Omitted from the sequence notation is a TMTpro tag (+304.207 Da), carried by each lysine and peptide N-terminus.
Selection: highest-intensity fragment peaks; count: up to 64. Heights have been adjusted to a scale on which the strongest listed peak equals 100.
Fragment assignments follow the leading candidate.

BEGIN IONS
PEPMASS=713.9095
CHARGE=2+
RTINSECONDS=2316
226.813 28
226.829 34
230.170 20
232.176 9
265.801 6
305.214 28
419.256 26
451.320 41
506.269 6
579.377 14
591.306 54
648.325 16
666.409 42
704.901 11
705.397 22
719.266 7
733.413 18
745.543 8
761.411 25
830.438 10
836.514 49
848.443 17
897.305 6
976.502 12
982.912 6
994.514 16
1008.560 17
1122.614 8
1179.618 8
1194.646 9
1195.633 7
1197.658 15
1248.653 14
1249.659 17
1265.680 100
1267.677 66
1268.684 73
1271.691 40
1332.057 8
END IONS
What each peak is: y(1)+ +K 451.320 | y(2)+ +Q 579.377 | y(3)+ +S 666.409 | y(5)+ +GI 836.514 | y(7)+ +GD 1008.560 | b(1)+ +N 419.256 | b(3)+ +GD 591.306 | b(4)+ +G 648.325 | b(5)+ +I 761.411 | b(6)+ +S 848.443 | b(7)+ +Q 976.502 | b(6)-H2O+ 830.438 | a(5)+ 733.413 | precursor-H2O++ 704.901 | precursor-NH3++ 705.397 | tag ion 305.214
Sequence: NGDGISQK
Confidence: 0.80
Next best: NGDGLSQK (0.20)
I/L variants: identical fragment masses.

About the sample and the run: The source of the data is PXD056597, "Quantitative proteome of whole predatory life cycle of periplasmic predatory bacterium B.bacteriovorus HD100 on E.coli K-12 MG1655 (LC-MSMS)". The sample was prepared from Bdellovibrio bacteriovorus HD100. Experimental condition: strain: HD100 and K-12 MG1655; material: cell pellet; genotype: wild type; medium: Ca/HEPES buffer. Digestion: trypsin. Tandem mass spectra were obtained on Orbitrap Fusion Lumos.